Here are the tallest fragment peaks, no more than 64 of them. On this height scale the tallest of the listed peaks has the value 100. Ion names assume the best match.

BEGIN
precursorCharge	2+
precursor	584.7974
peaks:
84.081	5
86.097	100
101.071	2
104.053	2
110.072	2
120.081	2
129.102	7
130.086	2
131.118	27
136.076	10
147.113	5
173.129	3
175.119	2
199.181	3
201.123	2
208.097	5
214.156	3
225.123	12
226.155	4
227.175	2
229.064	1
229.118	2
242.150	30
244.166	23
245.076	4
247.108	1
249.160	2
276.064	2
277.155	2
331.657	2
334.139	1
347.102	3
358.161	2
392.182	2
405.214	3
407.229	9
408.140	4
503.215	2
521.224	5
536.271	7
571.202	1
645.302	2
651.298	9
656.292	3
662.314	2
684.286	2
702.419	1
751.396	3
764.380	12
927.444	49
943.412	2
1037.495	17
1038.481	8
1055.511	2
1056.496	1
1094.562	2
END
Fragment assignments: 147.113 y1, 244.166 y2, 407.229 y3, 536.271 y4, 651.298 y5, 764.380 y6, 927.444 y7, 1055.511 y8, 242.150 b2, 405.214 b3, 129.102 y1-H2O, 130.086 y1-NH3, 226.155 y2-H2O, 1037.495 y8-H2O, 1038.481 y8-NH3, 225.123 b2-NH3, 214.156 a2, 201.123 LD-CO internal, 229.118 LD internal, 245.076 DE internal, 249.160 YL-CO internal, 277.155 YL internal, 358.161 LDE internal, 392.182 YLD internal, 408.140 DEY internal, 521.224 YLDE internal, 84.081 K-NH3 immonium, 86.097 L/I immonium, 101.071 Q immonium, 136.076 Y immonium
Rank 1: IQYLDEYPK (prob. 99%)
PTMs: none
Formula: C55H81N11O17
Mass error: -0.8 ppm
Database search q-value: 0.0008
Protein match: 60S acidic ribosomal protein P0 (NEMVEDRAFT_v1g237425, A7SQ36)
Location: 18-26
Precursor neutral mass: 1167.580 Da
Cleavage: one end was not made by the enzyme
Residues the ladder does not order: none

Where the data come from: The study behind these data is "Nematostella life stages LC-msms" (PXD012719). Material from Nematostella vectensis was analysed. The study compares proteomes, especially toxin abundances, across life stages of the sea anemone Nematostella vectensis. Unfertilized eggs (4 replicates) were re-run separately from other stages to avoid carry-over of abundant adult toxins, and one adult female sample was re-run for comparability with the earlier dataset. The protease here was trypsin. Note that the instrument was Q Exactive. Note that fragments of known charge are reported as if singly charged.